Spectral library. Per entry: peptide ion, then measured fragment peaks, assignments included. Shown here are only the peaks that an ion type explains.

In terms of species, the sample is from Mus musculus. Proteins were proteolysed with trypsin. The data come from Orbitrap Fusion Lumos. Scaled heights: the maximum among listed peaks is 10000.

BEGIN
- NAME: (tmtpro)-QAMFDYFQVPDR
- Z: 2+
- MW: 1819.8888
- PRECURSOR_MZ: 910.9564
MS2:
    101.071[921] <imm Q>
    112.088[486] <imm R-NH3>
    120.081[1556] <imm F>
    136.076[1436] <imm Y>
    158.094[549] <y(1)-NH3>
    175.120[6127] <y(1)>
    213.088[542] <PD internal>
    263.104[448] <FD internal>
    273.121[628] <y(2)-NH3>
    276.136[512] <FQ internal>
    305.216[1331] <intact tag>
    370.173[2238] <y(3)-NH3>
    387.200[2858] <y(3)>
    394.147[377] <MFD internal>
    405.281[909] <a(1)>
    426.166[645] <FDY internal>
    433.275[2725] <b(1)>
    439.200[757] <YFQ internal>
    465.185[372] <AMFD internal>
    476.317[328] <a(2)>
    486.269[788] <y(4)>
    504.312[1691] <b(2)>
    614.327[482] <y(5)>
    635.351[1798] <b(3)>
    761.393[887] <y(6)>
    782.424[471] <b(4)>
    897.450[3236] <b(5)>
    924.461[10000] <y(7)>
    1022.475[311] <y(8)-NH3>
    1039.485[915] <y(8)>
    1060.518[1359] <b(6)>
    1186.550[739] <y(9)>
    1207.598[797] <b(7)>
    1317.598[931] <y(10)>
    1335.650[608] <b(8)>
    1388.645[1326] <y(11)>
END
Confidence: high, 99%

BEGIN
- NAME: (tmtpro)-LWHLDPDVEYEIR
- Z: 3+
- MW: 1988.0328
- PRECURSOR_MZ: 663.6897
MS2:
    102.055[600] <imm E>
    110.072[10000] <imm H>
    136.077[1124] <imm Y>
    158.092[628] <y(1)-NH3>
    159.093[1471] <imm W>
    175.120[2241] <y(1)>
    213.088[1724] <DP internal>
    288.205[2380] <y(2)>
    371.224[797] <b(3)++>
    390.306[1521] <a(1)>
    418.301[5918] <b(1)>
    485.279[1387] <b(5)++>
    576.388[1016] <a(2)>
    580.311[1044] <y(4)>
    591.319[737] <b(7)++>
    604.382[4263] <b(2)>
    741.446[1246] <b(3)>
    808.425[2715] <y(6)>
    923.451[1349] <y(7)>
    1020.508[5879] <y(8)>
END
Confidence: high, 99%

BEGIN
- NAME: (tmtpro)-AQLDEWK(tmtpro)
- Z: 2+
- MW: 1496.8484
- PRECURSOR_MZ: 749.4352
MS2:
    101.071[887] <imm Q>
    102.056[982] <imm E>
    159.092[1303] <imm W>
    305.216[9137] <intact tag>
    348.255[2694] <a(1)>
    376.253[5729] <b(1)>
    451.322[10000] <y(1)>
    504.313[4589] <b(2)>
    617.397[1926] <b(3)>
    620.373[1884] <y(2)-NH3>
    637.403[3433] <y(2)>
    732.426[4481] <b(4)>
    766.451[2761] <y(3)>
    861.468[3483] <b(5)>
    862.471[3827] <b(5) iso1>
    881.471[1677] <y(4)>
    882.477[1711] <y(4) iso1>
END
Confidence: high, 99%

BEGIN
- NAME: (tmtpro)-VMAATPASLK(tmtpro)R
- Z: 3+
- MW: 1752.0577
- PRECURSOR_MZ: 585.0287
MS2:
    175.120[8344] <y(1)>
    305.217[4853] <intact tag>
    376.289[3077] <a(1)>
    404.284[5516] <b(1)>
    535.326[2747] <b(2)>
    606.362[7129] <b(3)>
    677.400[5140] <b(4)>
    778.450[3946] <b(5)>
    975.637[10000] <y(6)>
    1076.681[2918] <y(7)>
    1147.714[4455] <y(8)>
    1218.761[3789] <y(9)>
    1349.803[6133] <y(10)>
END
Confidence: high, 99%